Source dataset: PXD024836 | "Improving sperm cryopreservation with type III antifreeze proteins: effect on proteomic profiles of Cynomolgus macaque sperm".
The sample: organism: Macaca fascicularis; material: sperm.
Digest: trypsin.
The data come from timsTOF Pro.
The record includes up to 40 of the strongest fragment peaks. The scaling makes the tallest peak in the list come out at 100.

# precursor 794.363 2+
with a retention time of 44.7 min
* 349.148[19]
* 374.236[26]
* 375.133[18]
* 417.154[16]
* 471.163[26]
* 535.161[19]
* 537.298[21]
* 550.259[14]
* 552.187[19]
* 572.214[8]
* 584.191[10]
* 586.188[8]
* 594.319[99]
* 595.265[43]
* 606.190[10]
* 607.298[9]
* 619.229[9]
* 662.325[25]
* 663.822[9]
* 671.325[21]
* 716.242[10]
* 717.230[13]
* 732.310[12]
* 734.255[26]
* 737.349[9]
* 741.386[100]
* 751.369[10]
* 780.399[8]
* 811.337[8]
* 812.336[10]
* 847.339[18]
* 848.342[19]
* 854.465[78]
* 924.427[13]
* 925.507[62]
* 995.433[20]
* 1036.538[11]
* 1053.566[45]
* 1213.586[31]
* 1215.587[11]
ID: DMQC[Carbamidomethyl]QALFGYQVK
Confidence in the match: 0.99
Modifications: carbamidomethylation on C4; Theoretical neutral mass: 1586.7221 Da; Observed mass: 1586.711 Da; Order taken from the database: D1-M2, Q11-K13
Peaks accounted for:
* 349.148[19] "int(GYQ)"
* 374.236[26] "y3+"
* 375.133[18] "b3+"
* 417.154[16] "int(QC[Carbamidomethyl]Q)"
* 471.163[26] "?"
* 535.161[19] "b4+"
* 537.298[21] "y4+"
* 550.259[14] "?"
* 552.187[19] "?"
* 572.214[8] "?"
* 584.191[10] "?"
* 586.188[8] "?"
* 594.319[99] "y5+"
* 595.265[43] "?"
* 606.190[10] "?"
* 607.298[9] "y10++"
* 619.229[9] "?"
* 662.325[25] "?"
* 663.822[9] "?"
* 671.325[21] "y11++"
* 716.242[10] "b6-H2O+"
* 717.230[13] "b6-NH3+"
* 732.310[12] "?"
* 734.255[26] "b6+"
* 737.349[9] "?"
* 741.386[100] "y6+"
* 751.369[10] "?"
* 780.399[8] "?"
* 811.337[8] "?"
* 812.336[10] "?"
* 847.339[18] "b7+"
* 848.342[19] "b7+ isotope"
* 854.465[78] "y7+"
* 924.427[13] "?"
* 925.507[62] "y8+"
* 995.433[20] "?"
* 1036.538[11] "y9-NH3+"
* 1053.566[45] "y9+"
* 1213.586[31] "y10+"
* 1215.587[11] "?"